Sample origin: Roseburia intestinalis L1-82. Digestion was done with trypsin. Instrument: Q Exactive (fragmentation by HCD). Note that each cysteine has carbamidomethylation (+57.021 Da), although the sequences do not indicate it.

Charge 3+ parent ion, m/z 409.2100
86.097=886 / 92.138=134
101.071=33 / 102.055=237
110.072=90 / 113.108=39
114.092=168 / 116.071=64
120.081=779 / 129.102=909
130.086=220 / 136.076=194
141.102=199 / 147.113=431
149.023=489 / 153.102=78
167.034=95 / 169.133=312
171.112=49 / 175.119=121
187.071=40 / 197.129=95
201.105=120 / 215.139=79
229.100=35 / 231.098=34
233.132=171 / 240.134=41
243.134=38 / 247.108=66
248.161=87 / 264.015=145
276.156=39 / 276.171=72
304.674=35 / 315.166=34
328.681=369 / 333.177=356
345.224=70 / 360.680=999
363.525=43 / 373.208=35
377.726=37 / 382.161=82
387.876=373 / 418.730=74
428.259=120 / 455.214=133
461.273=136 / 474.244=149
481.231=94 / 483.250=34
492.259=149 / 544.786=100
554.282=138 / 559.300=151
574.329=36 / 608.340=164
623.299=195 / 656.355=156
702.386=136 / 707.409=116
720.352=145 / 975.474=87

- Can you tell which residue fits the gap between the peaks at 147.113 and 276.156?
  The gap amounts to 129.043; the matching residue is glutamate (E) at residue mass 129.043.

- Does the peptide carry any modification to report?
  Yes. To be listed: oxidation on M1.

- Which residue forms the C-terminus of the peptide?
  Lysine (K).

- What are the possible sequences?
  #1 M[+15.9949]IEEVFKGEK 0.99

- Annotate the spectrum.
  129.10	y1-H2O
86.10	imm(L/I)
120.08	imm(F)
147.11	y1
387.88	precursor-CH4SO+++
333.18	y3
102.06	imm(E)
130.09	y1-NH3
233.13	a2
608.34	y5
474.24	y8-H2O++
554.28	b5-CH4SO
461.27	y4
455.21	b4-CH4SO
707.41	y6
197.13	b2-CH4SO
418.73	y7++
276.16	y2
304.67	y5++
483.25	y8++
315.17	y3-H2O

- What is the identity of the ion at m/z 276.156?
  m/z 276.156: y2, the last 2 residues (EK), charge 1+.

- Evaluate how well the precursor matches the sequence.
  Against the calculated m/z of 409.2093, the error is +1.7 ppm.